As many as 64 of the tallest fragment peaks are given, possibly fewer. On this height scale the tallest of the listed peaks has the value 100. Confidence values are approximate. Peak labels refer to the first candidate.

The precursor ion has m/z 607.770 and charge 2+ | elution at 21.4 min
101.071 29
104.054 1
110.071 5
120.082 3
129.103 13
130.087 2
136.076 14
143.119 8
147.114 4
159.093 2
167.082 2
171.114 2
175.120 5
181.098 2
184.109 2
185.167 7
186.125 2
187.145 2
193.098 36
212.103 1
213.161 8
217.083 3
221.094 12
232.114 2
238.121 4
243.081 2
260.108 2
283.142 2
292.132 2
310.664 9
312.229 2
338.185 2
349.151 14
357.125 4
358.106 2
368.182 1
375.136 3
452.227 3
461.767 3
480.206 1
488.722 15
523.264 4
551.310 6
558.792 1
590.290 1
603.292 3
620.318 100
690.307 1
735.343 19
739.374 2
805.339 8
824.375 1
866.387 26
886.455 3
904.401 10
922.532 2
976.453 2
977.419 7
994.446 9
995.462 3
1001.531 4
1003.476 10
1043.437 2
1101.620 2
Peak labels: y1 +R (175.12) | y2 +Y (338.19) | y3 +N (452.23) | y4 +A (523.26) | y5 +P (620.32) | y5++ (310.66) | y6 +D (735.34) | y7 +M (866.39) | y8 +Q (994.45) | b2 +GY (221.09) | b3 +Q (349.15) | y5-NH3 (603.29) | y8-NH3 (977.42) | y8-H2O++ (488.72) | a2 (193.10) | int(QM-CO) (232.11) | int(QM) (260.11) | int(PAN) (283.14) | int(YQ) (292.13) | int(QMD) (375.14) | imm Q (101.07) | imm M (104.05) | imm Y (136.08)
Best match: GYQMDPANYR (very high, 99%)
PTMs: none
Formula: C52H75N15O17S
Intensity explained: 69%
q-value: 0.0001
Source protein: Delta-aminolevulinic acid dehydratase (C3Y92_18180, A0A4P6HUA9)
Precursor neutral mass: 1213.525 Da

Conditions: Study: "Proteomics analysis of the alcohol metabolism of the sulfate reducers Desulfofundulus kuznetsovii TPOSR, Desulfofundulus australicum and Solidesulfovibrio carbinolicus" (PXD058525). The proteins had been digested by trypsin. The instrument in this experiment was Orbitrap Exploris 480; ions were fragmented by HCD.